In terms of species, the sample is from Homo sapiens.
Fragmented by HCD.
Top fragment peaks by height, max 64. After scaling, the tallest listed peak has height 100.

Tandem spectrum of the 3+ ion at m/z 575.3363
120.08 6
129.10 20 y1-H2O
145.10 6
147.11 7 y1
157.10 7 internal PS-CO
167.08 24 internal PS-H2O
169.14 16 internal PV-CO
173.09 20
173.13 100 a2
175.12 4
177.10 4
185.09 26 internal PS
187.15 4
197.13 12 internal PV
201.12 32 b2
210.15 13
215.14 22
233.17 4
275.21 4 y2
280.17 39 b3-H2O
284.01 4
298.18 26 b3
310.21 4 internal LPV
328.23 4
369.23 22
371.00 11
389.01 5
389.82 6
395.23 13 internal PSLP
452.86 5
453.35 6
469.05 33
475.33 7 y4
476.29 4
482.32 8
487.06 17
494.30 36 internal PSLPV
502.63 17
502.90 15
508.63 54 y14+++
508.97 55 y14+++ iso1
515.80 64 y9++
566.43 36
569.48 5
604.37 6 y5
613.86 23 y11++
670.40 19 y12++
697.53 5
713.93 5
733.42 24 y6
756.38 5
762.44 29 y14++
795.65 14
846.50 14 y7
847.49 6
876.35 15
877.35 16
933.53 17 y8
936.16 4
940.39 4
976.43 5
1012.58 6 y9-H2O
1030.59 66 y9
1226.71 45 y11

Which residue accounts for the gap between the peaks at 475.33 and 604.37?
A residue mass of 129.04, that of glutamate (E), matches the observed gap of 129.04.

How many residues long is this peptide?
Its length is 16 residues.

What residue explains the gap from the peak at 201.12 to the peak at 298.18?
Gap of 97.06 observed, consistent with residue mass 97.05 for proline (P).

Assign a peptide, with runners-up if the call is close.
SLPSLPVPSLEESLKK (very strong, 99%)